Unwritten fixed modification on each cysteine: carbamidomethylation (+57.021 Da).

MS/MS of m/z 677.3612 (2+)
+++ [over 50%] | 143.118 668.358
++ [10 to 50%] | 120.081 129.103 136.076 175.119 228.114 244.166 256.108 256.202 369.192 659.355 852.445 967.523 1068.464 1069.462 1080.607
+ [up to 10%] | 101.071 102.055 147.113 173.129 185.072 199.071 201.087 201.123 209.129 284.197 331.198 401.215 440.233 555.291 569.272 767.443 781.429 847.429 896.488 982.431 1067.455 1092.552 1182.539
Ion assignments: y1 +K = 147.113; y2 +P = 244.166; y3 +S = 331.198; y5 +SH = 555.291; y7 +VL = 767.443; y8 +E = 896.488; y9 +A = 967.523; y10 +I = 1080.607; y1-H2O = 129.103; b2-H2O = 256.108; b3-H2O = 369.192; b4-H2O = 440.233; b5-H2O = 569.272; b7-H2O = 781.429; b10-H2O = 1092.552; p-H2O^2+ = 668.358; internal-LS-CO = 173.129; internal-AE = 201.087; internal-LS = 201.123; imm E = 102.055
Rank 1: W[Oxidation]AIAEVLSHSPK
P(correct): 75%
Other possibilities: none
Observed mass: 1352.708 Da

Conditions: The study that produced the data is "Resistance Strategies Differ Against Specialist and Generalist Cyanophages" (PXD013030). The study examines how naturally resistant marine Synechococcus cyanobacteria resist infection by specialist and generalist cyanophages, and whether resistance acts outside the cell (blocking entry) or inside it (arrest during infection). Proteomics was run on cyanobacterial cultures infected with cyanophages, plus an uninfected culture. Recorded for this sample: organism: Synechococcus; treatment: cyanophage infection. The proteins underwent trypsin digestion. Fragmentation: HCD; instrument: Q Exactive.